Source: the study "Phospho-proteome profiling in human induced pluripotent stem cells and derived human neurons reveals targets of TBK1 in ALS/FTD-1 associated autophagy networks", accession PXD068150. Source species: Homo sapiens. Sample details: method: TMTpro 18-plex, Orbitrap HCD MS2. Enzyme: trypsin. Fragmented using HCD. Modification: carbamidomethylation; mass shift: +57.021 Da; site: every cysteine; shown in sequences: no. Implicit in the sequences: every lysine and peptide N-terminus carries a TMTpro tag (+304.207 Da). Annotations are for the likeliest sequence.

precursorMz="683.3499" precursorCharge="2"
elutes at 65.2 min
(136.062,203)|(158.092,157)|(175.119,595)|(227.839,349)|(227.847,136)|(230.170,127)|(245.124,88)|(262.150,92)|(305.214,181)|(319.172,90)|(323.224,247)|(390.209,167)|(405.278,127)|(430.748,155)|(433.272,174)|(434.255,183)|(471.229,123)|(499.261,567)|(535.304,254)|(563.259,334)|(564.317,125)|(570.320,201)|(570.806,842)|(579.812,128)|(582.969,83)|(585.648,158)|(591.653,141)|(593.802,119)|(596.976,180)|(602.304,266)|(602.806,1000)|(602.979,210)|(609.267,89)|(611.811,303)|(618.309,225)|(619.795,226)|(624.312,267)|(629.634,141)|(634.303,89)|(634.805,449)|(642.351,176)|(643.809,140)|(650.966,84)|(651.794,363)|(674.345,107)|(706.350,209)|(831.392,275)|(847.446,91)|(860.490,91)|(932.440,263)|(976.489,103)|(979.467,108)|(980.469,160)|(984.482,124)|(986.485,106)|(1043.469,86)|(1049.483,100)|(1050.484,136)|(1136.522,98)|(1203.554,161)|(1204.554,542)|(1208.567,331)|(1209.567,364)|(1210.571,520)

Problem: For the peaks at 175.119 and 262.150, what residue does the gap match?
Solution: The spacing comes out at 87.031. That corresponds to serine (S), residue mass 87.032.

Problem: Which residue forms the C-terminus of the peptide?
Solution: Arginine (R).

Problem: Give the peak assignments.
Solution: 175.119 y1; 831.392 y7; 932.440 y8; 535.304 b2; 434.255 b1; 305.214 cleaved tag; 390.209 y3; 158.092 y1-17; 674.345 precursor-18^2; 976.489 b6; 262.150 y2; 847.446 b5; 245.124 y2-17

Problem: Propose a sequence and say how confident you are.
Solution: ETPSQEQSR
Est. probability: 99%

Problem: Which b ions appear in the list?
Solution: b1, b2, b5 and b6.

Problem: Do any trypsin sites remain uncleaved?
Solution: There are none.

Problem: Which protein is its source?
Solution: Protein FAM110C (FAM110C, Q1W6H9), residues 305 to 313.

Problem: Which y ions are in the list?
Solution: y1, y2, y3, y7 and y8.